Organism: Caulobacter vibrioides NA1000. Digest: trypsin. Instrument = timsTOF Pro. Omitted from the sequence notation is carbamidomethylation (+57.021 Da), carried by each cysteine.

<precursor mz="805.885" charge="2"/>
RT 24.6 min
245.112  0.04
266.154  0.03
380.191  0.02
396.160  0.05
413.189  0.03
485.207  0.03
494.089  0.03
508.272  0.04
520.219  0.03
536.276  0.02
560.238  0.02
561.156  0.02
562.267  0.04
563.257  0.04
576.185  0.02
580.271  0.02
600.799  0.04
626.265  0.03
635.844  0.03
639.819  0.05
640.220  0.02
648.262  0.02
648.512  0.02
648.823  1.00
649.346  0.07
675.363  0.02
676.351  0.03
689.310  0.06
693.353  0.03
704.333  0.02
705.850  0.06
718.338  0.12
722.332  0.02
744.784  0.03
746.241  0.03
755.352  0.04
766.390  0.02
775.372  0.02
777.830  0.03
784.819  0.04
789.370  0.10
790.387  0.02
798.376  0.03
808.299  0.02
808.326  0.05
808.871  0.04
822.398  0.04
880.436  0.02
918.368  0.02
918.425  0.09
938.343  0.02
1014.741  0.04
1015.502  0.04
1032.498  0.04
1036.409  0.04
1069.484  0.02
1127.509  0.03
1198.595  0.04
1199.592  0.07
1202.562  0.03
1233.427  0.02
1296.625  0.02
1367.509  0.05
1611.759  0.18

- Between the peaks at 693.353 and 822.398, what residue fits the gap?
  It works out to 129.045, which fits glutamine (Q) with deamidation (residue mass 129.043).

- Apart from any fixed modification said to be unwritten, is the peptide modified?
  Yes, namely deamidation on Q8.

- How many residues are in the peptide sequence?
  Its length is 15 residues.

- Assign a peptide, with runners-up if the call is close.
  1. EANPPALQ[Deamidated]APTETDR [confident, 99%]

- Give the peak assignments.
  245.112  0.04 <?>
266.154  0.03 <?>
380.191  0.02 <internal ANPP>
396.160  0.05 <?>
413.189  0.03 <?>
485.207  0.03 <?>
494.089  0.03 <?>
508.272  0.04 <internal PPALQ[Deamidated]>
520.219  0.03 <?>
536.276  0.02 <?>
560.238  0.02 <?>
561.156  0.02 <?>
562.267  0.04 <b6-H2O>
563.257  0.04 <b6-NH3>
576.185  0.02 <?>
580.271  0.02 <b6>
600.799  0.04 <?>
626.265  0.03 <?>
635.844  0.03 <?>
639.819  0.05 <y12-H2O(2+)>
640.220  0.02 <?>
648.262  0.02 <?>
648.512  0.02 <?>
648.823  1.00 <y12(2+)>
649.346  0.07 <?>
675.363  0.02 <?>
676.351  0.03 <?>
689.310  0.06 <?>
693.353  0.03 <b7>
704.333  0.02 <?>
705.850  0.06 <y13(2+)>
718.338  0.12 <y6>
722.332  0.02 <?>
744.784  0.03 <?>
746.241  0.03 <?>
755.352  0.04 <?>
766.390  0.02 <?>
775.372  0.02 <?>
777.830  0.03 <?>
784.819  0.04 <?>
789.370  0.10 <y7>
790.387  0.02 <?>
798.376  0.03 <?>
808.299  0.02 <?>
808.326  0.05 <?>
808.871  0.04 <?>
822.398  0.04 <b8>
880.436  0.02 <?>
918.368  0.02 <?>
918.425  0.09 <y8>
938.343  0.02 <?>
1014.741  0.04 <?>
1015.502  0.04 <?>
1032.498  0.04 <?>
1036.409  0.04 <?>
1069.484  0.02 <?>
1127.509  0.03 <?>
1198.595  0.04 <?>
1199.592  0.07 <y11>
1202.562  0.03 <b12-H2O>
1233.427  0.02 <?>
1296.625  0.02 <y12>
1367.509  0.05 <?>
1611.759  0.18 <?>